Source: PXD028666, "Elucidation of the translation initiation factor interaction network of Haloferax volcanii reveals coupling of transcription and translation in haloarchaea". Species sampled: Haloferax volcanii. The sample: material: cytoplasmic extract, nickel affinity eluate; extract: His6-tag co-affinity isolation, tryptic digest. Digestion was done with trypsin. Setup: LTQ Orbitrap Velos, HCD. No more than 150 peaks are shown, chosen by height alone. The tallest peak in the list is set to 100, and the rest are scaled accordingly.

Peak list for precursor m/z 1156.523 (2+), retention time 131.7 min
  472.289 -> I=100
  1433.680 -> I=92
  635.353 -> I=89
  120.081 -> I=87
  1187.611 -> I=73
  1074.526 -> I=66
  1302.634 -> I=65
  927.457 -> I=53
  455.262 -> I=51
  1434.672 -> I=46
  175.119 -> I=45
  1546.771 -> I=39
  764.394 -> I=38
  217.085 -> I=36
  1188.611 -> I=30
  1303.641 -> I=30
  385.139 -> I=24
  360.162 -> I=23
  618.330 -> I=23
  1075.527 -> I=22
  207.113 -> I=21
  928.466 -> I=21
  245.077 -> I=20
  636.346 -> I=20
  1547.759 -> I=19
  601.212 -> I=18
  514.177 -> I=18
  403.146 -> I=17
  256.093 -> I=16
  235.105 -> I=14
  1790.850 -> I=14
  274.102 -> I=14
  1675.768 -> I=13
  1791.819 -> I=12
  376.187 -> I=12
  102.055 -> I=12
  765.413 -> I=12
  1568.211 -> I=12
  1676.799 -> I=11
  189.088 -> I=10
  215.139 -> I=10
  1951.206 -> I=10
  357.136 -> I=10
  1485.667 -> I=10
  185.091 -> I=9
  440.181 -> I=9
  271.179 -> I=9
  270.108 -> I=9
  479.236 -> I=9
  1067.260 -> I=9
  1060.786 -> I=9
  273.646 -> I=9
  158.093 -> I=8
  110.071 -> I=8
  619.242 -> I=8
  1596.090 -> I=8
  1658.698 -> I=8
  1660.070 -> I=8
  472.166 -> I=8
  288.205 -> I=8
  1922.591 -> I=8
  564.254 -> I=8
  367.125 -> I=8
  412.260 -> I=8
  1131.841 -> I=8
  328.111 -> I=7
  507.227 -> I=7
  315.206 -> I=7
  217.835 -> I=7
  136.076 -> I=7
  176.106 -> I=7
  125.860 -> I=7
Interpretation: FSEGTDELMDLFYEYPSLR, high
Mods: none | Chemical formula: C105H150N22O35S | Calculated monoisotopic mass: 2311.0355 Da | Matched intensity: 74% | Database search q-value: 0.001
Interpreted peaks: 175.119: y1; 288.205: y2; 472.289: y4; 635.353: y5; 764.394: y6; 927.457: y7; 1074.526: y8; 1187.611: y9; 1302.634: y10; 1433.680: y11; 1546.771: y12; 235.105: b2; 158.093: y1-NH3; 271.179: y2-NH3; 455.262: y4-NH3; 618.330: y5-NH3; 619.242: b6-H2O; 207.113: a2; 185.091: int PS; 245.077: int DE; 256.093: int SEG-H2O; 274.102: int SEG; 360.162: int LMD; 376.187: int DLF; 403.146: int EGTD; 440.181: int FYE; 507.227: int MDLF; 102.055: imm E; 120.081: imm F; 136.076: imm Y; 928.466: y7 iso1; 1075.527: y8 iso1; 1188.611: y9 iso1; 1303.641: y10 iso1; 1434.672: y11 iso1